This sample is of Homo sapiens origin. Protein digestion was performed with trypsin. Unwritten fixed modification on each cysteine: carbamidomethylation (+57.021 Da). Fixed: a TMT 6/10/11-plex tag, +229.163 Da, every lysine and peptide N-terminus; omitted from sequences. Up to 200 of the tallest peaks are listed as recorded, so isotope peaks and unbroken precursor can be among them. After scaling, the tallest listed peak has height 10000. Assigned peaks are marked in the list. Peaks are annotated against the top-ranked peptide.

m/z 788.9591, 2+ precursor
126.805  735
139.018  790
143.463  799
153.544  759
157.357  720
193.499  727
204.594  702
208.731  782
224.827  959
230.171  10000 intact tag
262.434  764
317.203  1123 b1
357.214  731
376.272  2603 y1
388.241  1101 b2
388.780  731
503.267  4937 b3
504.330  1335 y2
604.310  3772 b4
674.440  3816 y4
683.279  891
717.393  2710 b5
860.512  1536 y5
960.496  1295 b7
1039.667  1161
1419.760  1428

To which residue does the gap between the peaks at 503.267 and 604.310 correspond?
The gap amounts to 101.043; the matching residue is threonine (T) at residue mass 101.048.

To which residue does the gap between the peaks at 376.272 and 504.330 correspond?
It works out to 128.058, which fits glutamine (Q) (residue mass 128.059).

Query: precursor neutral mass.
It comes to 1575.904 Da, via (m/z − 1.00728) × 2.

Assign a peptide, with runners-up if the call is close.
SADTLWGIQK
Est. probability: 99%
Runners-up: n/a

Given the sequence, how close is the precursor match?
Taking 788.9586 as the calculated m/z, the error equals +0.6 ppm.